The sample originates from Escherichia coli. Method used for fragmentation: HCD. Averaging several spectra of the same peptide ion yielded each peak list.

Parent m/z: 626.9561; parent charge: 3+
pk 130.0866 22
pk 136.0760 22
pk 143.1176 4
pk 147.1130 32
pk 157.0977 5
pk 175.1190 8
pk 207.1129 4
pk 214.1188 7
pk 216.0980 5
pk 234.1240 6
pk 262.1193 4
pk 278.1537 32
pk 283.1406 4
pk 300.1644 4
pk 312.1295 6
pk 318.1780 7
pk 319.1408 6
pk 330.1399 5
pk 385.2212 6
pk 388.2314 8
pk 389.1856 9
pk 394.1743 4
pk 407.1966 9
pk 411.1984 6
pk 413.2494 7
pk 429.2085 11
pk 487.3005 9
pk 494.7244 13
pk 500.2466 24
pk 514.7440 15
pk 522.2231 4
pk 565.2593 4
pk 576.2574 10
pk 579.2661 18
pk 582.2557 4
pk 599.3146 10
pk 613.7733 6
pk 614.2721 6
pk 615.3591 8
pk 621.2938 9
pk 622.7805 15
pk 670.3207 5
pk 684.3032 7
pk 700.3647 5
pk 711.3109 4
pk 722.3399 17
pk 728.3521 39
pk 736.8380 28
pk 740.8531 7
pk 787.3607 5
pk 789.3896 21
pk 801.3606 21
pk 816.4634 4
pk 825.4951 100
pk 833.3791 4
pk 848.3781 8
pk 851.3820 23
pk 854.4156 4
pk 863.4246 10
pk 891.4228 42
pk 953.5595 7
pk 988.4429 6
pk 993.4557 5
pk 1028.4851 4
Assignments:
147.11  y1+
278.15  y2+
407.20  y3+
522.22  y4+
722.34  y6+
851.38  y7+
988.44  y8+
494.72  y8++
576.26  y9++
385.22  b3+
500.25  b4+
599.31  b5+
300.16  b5++
728.35  b6+
891.42  b7+
1028.49  b8+
514.74  b8++
579.27  b9++
622.78  b10++
736.84  b12++
801.36  b13++
130.09  y1-NH3+
389.19  y3-H2O+
833.38  y7-H2O+
613.77  b10-H2O++
614.27  b10-NH3++
670.32  b11-H2O++
700.36  a6+
863.42  a7+
136.08  Y immonium
Potential peptides: {"RLN(+0.98)DVEYHESIDEMK": "very strong, 99%"}
PTMs: deamidation on N3; Formula: C79H123N21O30S; Calculated monoisotopic mass: 1877.8465 Da; Backbone bonds with an ion: 12 of 14; Protein match: Bacterioferritin (bfr, P0ABD3); Organism: Escherichia coli; Order taken from the database: R1-N3